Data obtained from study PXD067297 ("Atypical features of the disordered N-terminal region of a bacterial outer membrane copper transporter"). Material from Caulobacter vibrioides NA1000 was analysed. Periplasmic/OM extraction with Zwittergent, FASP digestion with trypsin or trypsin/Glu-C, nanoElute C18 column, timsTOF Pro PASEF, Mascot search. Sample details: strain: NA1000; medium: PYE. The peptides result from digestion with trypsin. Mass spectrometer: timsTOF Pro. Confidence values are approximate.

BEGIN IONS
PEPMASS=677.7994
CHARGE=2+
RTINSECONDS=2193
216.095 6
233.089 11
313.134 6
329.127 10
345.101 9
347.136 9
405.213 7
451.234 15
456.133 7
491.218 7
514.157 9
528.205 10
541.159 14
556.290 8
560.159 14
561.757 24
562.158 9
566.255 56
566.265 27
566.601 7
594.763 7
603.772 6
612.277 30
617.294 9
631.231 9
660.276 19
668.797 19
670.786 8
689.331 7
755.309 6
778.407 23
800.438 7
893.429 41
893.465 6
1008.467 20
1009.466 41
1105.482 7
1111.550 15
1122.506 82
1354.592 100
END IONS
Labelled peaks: y(3) (451.234), y(4) (566.255), y(6) (778.407), y(7) (893.429), y(8) (1008.467), y(9) (1122.506), y(9)^2 (561.757), y(10)^2 (612.277), b(3) (347.136), y(9)-17 (1105.482), y(10)-17^2 (603.772), b(3)-18 (329.127), b(5)-17 (560.159), precursor-18^2 (668.797), precursor (1354.592), int. NDD (345.101)
Assignment: MTNDDVLDEFR
Match confidence: almost certain, 99%
PTMs: none
Formula: C56H87N15O22S
Share of listed intensity explained: 64%
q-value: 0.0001
Protein: Orotate phosphoribosyltransferase (pyrE, B8H621)
Species: Caulobacter vibrioides
Precursor neutral mass: 1353.584 Da
Order not fixed by the main ion series: V6-L7, E9-R11